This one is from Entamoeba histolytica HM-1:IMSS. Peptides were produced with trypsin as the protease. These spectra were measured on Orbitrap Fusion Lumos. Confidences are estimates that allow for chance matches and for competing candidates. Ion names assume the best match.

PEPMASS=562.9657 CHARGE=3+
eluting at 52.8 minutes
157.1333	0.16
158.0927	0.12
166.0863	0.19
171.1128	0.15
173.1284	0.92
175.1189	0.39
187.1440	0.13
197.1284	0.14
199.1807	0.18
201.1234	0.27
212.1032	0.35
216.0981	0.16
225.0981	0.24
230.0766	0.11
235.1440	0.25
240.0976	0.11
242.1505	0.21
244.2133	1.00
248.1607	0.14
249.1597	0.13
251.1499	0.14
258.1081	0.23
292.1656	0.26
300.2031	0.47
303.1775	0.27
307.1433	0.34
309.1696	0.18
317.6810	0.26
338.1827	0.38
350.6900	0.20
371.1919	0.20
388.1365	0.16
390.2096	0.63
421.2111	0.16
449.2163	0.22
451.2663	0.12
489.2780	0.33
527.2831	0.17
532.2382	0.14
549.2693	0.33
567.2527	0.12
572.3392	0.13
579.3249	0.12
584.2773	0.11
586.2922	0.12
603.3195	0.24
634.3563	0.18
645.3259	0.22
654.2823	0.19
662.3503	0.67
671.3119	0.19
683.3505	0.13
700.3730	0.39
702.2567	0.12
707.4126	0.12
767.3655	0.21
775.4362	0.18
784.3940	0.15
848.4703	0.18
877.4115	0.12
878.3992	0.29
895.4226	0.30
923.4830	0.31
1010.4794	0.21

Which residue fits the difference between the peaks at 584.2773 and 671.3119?
The observed gap, 87.0346, agrees with the residue mass of serine (S), 87.0320.

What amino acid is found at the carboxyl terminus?
Asparagine, N.

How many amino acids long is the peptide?
14 amino acid residues.

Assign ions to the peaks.
584.2773 is y5, 671.3119 is y6 +S, 784.3940 is y7 +I, 292.1656 is b2 +YK, 421.2111 is b3 +E, 549.2693 is b4 +Q, 662.3503 is b5 +I, 775.4362 is b6 +I, 230.0766 is y2-NH3, 567.2527 is y5-NH3, 654.2823 is y6-NH3, 767.3655 is y7-NH3, 895.4226 is y8-NH3, 532.2382 is b4-NH3, 645.3259 is b5-NH3, 634.3563 is a5, 338.1827 is int ISH, 371.1919 is int EQI, 451.2663 is int ISHL

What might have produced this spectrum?
YKEQIIQISHLSNN
Confidence in the match: confident

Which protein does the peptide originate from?
SPRY domain-containing protein (EHI_166970, C4LY99), residues 324 to 337.